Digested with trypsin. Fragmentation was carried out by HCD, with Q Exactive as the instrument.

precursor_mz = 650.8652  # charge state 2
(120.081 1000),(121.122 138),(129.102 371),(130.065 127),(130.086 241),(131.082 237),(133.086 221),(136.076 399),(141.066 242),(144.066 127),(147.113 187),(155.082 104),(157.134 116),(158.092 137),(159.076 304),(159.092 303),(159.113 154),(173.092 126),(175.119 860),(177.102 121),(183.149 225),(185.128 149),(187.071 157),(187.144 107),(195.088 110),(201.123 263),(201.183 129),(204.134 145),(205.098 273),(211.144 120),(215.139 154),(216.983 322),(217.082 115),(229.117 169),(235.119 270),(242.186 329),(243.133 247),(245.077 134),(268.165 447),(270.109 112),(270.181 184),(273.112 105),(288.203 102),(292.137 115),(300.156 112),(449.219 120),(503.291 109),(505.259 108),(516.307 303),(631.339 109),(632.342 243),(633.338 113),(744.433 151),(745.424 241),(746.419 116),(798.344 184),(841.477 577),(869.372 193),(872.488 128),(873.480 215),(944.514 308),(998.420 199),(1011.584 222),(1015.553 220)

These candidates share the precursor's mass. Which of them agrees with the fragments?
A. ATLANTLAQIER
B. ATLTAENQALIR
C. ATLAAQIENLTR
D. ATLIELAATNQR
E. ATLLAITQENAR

Candidate C: ATLAAQIENLTR. Matched b and y fragment ions: 4 for A, 4 for B, 8 for C, 3 for D and 3 for E.

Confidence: confident
Assigned peaks:
y1+ +R: 175.119
y4+ +NLT: 503.291
y5+ +E: 632.342
y6+ +I: 745.424
y7+ +Q: 873.480
y8+ +A: 944.514
y9+ +A: 1015.553
b2+ +AT: 173.092
y1-NH3+: 158.092
b2-H2O+: 155.082
b3-H2O+: 268.165